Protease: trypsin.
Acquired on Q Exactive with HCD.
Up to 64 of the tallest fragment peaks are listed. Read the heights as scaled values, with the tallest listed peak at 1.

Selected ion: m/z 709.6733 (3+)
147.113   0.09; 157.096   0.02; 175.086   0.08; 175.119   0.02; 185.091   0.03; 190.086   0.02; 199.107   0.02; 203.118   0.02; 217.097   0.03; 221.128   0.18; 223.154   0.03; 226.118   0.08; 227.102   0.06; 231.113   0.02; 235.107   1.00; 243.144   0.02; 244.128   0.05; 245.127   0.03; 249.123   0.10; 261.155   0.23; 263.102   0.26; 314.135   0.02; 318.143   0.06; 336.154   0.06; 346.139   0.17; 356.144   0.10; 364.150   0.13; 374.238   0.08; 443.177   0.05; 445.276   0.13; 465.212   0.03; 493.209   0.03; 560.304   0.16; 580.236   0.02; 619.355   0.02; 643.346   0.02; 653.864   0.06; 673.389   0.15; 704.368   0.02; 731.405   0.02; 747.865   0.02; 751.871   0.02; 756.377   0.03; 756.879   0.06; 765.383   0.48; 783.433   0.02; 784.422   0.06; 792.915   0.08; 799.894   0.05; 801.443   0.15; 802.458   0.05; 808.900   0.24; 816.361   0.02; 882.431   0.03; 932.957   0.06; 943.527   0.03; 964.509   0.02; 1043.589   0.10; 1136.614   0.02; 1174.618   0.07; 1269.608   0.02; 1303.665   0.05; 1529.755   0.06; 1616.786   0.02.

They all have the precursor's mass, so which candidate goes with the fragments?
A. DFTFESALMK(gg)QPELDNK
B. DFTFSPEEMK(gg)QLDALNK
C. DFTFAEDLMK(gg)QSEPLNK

Candidate B: DFTFSPEEMK(gg)QLDALNK.

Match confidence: near certain
Peak identities:
ion	m/z
a2	235.107
y12++	765.383
b2	263.102
y13++	808.900
y2	261.155
internal FT-CO	221.128
b3-H2O	346.139
y5	560.304
y6	673.389
y7	801.443
y4	445.276
b3	364.150
internal FT	249.123
y8	1043.589
internal PEE	356.144
y1	147.113
y3	374.238
y9	1174.618
y15++	932.957
a3	336.154
internal PE	227.102
y12-NH3++	756.879
y12	1529.755
y7-NH3	784.422
y10	1303.665
internal SPEE	443.177
y2-NH3	244.128
y13-H2O++	799.894
y14++	882.431
internal SP	185.091
b4-H2O	493.209
y12-H2O++	756.377
y13	1616.786
internal SP-CO	157.096
internal PE-CO	199.107
y7-H2O	783.433
y2-H2O	243.144
internal SPE	314.135
internal FT-H2O	231.113
b5-H2O	580.236